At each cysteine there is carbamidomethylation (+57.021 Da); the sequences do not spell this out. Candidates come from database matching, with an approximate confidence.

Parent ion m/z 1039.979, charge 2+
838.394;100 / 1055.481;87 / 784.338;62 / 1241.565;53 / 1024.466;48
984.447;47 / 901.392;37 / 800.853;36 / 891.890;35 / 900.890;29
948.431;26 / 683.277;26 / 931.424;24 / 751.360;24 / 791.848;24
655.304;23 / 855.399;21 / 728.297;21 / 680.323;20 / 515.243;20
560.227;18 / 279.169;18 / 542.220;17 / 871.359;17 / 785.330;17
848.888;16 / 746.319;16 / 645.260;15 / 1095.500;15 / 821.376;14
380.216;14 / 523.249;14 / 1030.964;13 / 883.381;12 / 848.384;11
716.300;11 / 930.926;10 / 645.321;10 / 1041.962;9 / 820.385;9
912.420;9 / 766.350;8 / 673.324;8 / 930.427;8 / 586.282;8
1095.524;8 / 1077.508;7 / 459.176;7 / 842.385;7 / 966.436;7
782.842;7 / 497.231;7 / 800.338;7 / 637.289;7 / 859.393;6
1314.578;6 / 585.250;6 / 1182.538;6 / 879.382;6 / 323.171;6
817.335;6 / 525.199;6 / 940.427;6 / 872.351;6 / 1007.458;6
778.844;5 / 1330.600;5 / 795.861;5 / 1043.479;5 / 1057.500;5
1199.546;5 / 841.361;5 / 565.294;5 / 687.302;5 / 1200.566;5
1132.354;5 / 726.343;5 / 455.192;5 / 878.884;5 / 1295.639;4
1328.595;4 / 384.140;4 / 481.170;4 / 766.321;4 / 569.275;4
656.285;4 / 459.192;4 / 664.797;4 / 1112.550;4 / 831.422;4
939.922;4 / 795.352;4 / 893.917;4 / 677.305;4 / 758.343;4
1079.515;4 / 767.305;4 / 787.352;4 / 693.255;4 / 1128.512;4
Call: AEPPQCTSLAWSADGQTLF (confidence 0.99)
Modified residues: only the fixed ones; Elemental formula: C91H135N23O31S; Theoretical neutral mass: 2077.9415 Da; Intensity explained: 46%; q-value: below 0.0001; Source protein: Small ribosomal subunit protein RACK1 (RACK1, P63244); Residues: 281-299; Protein's organism: Homo sapiens; Measured neutral mass: 2077.943 Da; Order not shown by the fragments: A1-Q5, G15-Q16, L18-F19
What each peak is:
279.17,y2
323.17,internal PPQ
380.22,y3
523.25,b5
565.29,y5
680.32,y6
683.28,b6
751.36,y7
766.32,b7-H2O
767.31,b7-NH3
784.34,b7
820.39,y8-H2O
821.38,y8-NH3
838.39,y8
871.36,b8
966.44,b9-H2O
984.45,b9
1007.46,y9-NH3
1024.47,y9
1030.96,p-H2O²⁺
1055.48,b10
1077.51,y10-H2O
1095.50,y10
1241.57,b11
1295.64,y12
1328.60,b12

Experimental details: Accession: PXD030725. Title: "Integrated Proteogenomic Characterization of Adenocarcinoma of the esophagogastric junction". The sample is from Homo sapiens. The protein sample was treated with trypsin for digestion. Instrument = autoflex.